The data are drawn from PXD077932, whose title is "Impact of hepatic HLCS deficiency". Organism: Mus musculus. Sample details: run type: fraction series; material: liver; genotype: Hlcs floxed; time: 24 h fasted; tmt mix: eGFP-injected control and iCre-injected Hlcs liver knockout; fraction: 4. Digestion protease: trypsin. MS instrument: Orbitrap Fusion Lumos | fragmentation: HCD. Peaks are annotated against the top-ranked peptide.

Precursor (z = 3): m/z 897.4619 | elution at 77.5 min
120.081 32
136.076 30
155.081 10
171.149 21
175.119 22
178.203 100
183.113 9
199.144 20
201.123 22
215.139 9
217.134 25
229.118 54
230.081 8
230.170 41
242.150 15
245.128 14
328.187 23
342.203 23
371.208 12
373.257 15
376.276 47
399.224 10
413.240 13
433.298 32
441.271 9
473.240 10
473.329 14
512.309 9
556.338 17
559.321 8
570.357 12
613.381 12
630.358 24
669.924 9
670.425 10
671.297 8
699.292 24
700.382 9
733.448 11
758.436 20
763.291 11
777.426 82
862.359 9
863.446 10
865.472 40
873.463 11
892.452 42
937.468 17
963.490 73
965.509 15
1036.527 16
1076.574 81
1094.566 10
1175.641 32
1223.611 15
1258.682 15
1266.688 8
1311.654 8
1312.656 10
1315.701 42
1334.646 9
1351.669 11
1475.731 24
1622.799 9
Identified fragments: 175.119 y1 +R, 373.257 y3 +VV, 630.358 y6 +GAE, 777.426 y7 +F, 892.452 y8 +D, 963.490 y9 +A, 1076.574 y10 +L, 1175.641 y11 +V, 199.144 b2 +VV, 328.187 b3 +E, 441.271 b4 +L, 512.309 b5 +A, 473.240 y9-H2O^2, 1258.682 y12-CH4SO, 1315.701 y13-CH4SO, 1475.731 y14-CH4SO, 1622.799 y15-CH4SO, 171.149 a2, 242.150 int. LAG, 342.203 int. VEL, 399.224 int. VLAD, 413.240 int. VELA, 120.081 immonium F
Potential peptides:
1. VVELAGLAPGPFC[Carbamidomethyl]GM[Oxidation]VLADFGAEVVR 0.80
2. VVELAGLAP[Oxidation]GPFC[Carbamidomethyl]GMVLADFGAEVVR 0.15
Precursor neutral mass: 2689.364 Da